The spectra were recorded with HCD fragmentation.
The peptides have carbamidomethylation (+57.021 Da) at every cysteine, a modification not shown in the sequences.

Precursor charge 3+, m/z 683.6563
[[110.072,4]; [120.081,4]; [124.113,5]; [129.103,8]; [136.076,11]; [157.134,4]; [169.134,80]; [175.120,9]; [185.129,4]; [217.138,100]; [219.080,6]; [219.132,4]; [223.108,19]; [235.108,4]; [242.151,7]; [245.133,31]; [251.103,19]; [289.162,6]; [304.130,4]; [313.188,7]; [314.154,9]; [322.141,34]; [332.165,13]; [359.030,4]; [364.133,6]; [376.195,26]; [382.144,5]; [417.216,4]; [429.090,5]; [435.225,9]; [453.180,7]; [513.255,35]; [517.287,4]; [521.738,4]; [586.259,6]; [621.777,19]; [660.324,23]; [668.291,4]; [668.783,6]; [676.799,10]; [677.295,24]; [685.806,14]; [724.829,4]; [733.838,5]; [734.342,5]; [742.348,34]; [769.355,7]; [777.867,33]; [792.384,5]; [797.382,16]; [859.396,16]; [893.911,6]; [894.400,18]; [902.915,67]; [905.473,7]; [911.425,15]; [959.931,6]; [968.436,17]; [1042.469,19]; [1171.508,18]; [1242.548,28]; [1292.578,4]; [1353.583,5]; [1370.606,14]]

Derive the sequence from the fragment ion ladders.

A precursor at m/z 683.6563 with charge 3+ means a neutral mass of 2047.947 Da.

y ladder as read from the C-terminus, with water plus a proton (19.018) as the base:
y1 175.120: +156.102 = R
y2 289.162: +114.042 = N
y3 376.195: +87.033 = S
y4 513.255: +137.060 = H
y5 660.324: +147.069 = F
y6 797.382: +137.058 = H
y7 911.425: +114.043 = N
y8 1042.469: +131.044 = M
y9 1171.508: +129.039 = E
y10 1242.548: +71.040 = A
y11 1370.606: +128.058 = Q
Gap between the last y ion and the whole peptide (MH+): 678.35 = a stretch of undetermined residues

b ions, from the N-terminus, starting at a proton (1.007):
b2 245.133: +244.126 = a gap that fits F + P, or L/I + M (order open)
b3 332.165: +87.032 = S

Across the two ladders, b 332.165 to the complement of y 1370.606: 347.19 = a stretch of undetermined residues

What the steps support is <244.126>S<347.19>QAEMNHFHSNR; they leave the rest open.

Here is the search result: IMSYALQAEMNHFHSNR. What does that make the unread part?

- IM: calculated 244.125, observed 244.126
- YAL: calculated 347.185, observed 347.19
Its calculated mass is 2047.936 Da, and the precursor gives 2047.947.

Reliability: 0.99
Peak annotations: 175.120 y(1), 289.162 y(2), 376.195 y(3), 513.255 y(4), 660.324 y(5), 797.382 y(6), 911.425 y(7), 1042.469 y(8), 521.738 y(8)++, 1171.508 y(9), 586.259 y(9)++, 1242.548 y(10), 621.777 y(10)++, 1370.606 y(11), 685.806 y(11)++, 742.348 y(12)++, 777.867 y(13)++, 859.396 y(14)++, 902.915 y(15)++, 968.436 y(16)++, 245.133 b(2), 332.165 b(3), 894.400 y(7)-NH3, 1353.583 y(11)-NH3, 676.799 y(11)-H2O++, 677.295 y(11)-NH3++, 733.838 y(12)-NH3++, 769.355 y(13)-NH3++, 893.911 y(15)-H2O++, 959.931 y(16)-NH3++, 314.154 b(3)-H2O, 217.138 a(2), 157.134 int. AL-CO, 185.129 int. AL, 219.080 int. MS, 223.108 int. SY-CO, 235.108 int. YA, 242.151 int. LQ, 251.103 int. SY, 304.130 int. SYA-H2O, 313.188 int. ALQ, 322.141 int. SYA, 364.133 int. MSY-H2O, 382.144 int. MSY, 435.225 int. SYAL, 453.180 int. MSYA, 110.072 imm H, 120.081 imm F, 136.076 imm Y, 734.342 y(12)-NH3++ isotope